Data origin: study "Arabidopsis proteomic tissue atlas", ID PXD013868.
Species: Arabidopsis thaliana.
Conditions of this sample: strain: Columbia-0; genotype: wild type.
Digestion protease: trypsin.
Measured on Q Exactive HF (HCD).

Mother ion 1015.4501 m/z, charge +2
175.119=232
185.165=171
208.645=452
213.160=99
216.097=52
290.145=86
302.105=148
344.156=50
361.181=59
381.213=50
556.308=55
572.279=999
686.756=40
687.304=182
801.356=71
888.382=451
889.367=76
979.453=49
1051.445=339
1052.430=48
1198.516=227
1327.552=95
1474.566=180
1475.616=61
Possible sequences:
  VLSQQM[+15.9949]EFYSNDPNADR [99%]
Mods: oxidation on M6
Monoisotopic mass: 2028.8847 Da
Explained intensity: 75%
Backbone bonds with an ion: 12 of 16
Order not shown by the fragments: V1-L2, S3-Q5, P13-N14
Peak annotations: 175.119 = y1, 185.165 = a2, 213.160 = b2, 216.097 = int(SQ), 290.145 = y2, 344.156 = y3-NH3, 361.181 = y3, 556.308 = b5, 572.279 = y5, 687.304 = y6, 801.356 = y7, 888.382 = y8, 979.453 = b8, 1051.445 = y9, 1198.516 = y10, 1327.552 = y11